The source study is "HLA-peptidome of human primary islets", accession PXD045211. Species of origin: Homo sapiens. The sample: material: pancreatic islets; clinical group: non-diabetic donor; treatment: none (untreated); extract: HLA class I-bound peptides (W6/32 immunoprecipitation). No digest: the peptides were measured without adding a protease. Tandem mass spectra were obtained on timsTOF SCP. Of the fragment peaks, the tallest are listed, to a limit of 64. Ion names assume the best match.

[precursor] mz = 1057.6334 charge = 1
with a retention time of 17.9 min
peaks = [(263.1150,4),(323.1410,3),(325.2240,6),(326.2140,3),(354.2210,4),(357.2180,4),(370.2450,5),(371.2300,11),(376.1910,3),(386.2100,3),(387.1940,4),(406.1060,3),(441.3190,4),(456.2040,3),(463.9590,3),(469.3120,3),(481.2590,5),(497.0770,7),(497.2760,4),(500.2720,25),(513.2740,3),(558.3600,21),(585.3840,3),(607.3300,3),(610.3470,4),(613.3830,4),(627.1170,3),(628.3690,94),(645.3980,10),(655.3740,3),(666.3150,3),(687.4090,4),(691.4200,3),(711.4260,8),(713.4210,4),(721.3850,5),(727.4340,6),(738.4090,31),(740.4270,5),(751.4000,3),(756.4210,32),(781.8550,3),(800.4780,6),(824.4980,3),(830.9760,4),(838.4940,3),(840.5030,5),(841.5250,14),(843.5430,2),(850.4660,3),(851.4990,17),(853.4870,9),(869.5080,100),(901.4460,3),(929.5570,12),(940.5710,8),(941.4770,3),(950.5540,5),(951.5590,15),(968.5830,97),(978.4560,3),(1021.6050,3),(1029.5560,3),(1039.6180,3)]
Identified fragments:
558.36: y5
687.41: y6 +E
800.48: y7 +L
371.23: b3 +KEL
500.27: b4 +E
628.37: b5 +K
756.42: b6 +Q
869.51: b7 +L
968.58: b8 +V
610.35: b5-18
738.41: b6-18
851.50: b7-18
950.55: b8-18
951.56: b8-17
841.53: a7
1039.62: precursor-18
370.25: internal KQL
386.21: internal EKQ
469.31: internal KQLV
Putative peptide: KELEKQLVA
Estimated confidence: near certain, 99%
Other candidates: none
Mods: none
Chemical formula: C47H84N12O15
Explained intensity: 72%
Bonds covered: 7 of 8
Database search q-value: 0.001
Stretches of unproven order: K1-E2